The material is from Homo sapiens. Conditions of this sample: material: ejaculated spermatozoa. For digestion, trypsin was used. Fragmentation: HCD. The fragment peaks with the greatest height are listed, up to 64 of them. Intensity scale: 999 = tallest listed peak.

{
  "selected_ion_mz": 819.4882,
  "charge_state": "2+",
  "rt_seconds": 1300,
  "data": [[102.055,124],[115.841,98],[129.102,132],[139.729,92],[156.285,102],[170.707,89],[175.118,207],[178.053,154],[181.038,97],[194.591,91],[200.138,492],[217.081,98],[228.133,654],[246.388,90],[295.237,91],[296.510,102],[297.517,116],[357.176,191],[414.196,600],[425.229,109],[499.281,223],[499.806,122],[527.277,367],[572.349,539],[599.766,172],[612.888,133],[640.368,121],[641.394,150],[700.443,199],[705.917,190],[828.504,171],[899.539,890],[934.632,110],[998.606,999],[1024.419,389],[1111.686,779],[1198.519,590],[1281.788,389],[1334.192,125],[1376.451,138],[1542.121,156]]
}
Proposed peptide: NLEGIIVAQKPATKR (secure, 99%)
Mods: none
Precursor mass error: -0.4 ppm
Backbone bonds with an ion: 10 of 14
Precursor neutral mass: 1636.962 Da
Peak labels: 175.12 -> y1, 572.35 -> y5, 700.44 -> y6, 828.50 -> y7, 899.54 -> y8, 998.61 -> y9, 499.81 -> y9(2+), 1111.69 -> y10, 612.89 -> y11(2+), 1281.79 -> y12, 641.39 -> y12(2+), 705.92 -> y13(2+), 228.13 -> b2, 357.18 -> b3, 414.20 -> b4, 527.28 -> b5, 640.37 -> b6, 200.14 -> a2, 499.28 -> a5, 102.06 -> immonium E